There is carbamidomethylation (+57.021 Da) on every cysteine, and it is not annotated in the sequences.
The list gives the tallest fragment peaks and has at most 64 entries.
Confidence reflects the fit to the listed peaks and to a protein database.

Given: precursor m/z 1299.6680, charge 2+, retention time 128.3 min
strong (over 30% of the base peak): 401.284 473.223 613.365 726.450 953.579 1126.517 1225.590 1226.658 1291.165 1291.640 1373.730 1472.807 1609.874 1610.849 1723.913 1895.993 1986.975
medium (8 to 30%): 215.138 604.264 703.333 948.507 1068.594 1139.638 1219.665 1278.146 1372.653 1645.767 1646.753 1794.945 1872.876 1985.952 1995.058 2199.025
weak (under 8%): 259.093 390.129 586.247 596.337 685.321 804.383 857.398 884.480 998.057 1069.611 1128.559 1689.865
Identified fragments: {"215.138": "b2", "259.093": "int EE", "390.129": "int EEM", "401.284": "y3", "473.223": "b4", "586.247": "b5-H2O", "596.337": "y5-NH3", "604.264": "b5", "613.365": "y5", "685.321": "b6-H2O", "703.333": "b6", "726.450": "y6", "804.383": "b7", "857.398": "b8-H2O", "948.507": "y17 2+", "953.579": "y8", "1068.594": "y9", "1126.517": "b10", "1139.638": "y10", "1225.590": "b11", "1226.658": "y11", "1291.165": "prec-NH3 2+", "1372.653": "b12", "1373.730": "y12", "1472.807": "y13", "1609.874": "y14", "1645.767": "b15", "1723.913": "y15", "1794.945": "y16", "1872.876": "b17", "1895.993": "y17", "1985.952": "b18", "1995.058": "y18"}
Likeliest peptide: TLEEMVTANHVFSADQVLPDLLR
Confidence in the match: near certain
Next best: -
PTMs: none; Calculated mass: 2597.3159 Da; Bonds covered: 16 of 22; Organism: Pseudomonas aeruginosa; Neutral mass: 2597.321 Da

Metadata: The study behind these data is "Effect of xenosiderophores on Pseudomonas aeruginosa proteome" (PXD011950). The analysed material came from Pseudomonas aeruginosa PAO1. The study asks how Pseudomonas aeruginosa changes its proteome when it senses siderophores made by other microbes (xenosiderophores). PAO1 was grown under iron starvation with or without different xenosiderophores, and cell lysates were analysed by shotgun proteomics in biological triplicates. The digestion used trypsin. Source instrument: Q Exactive.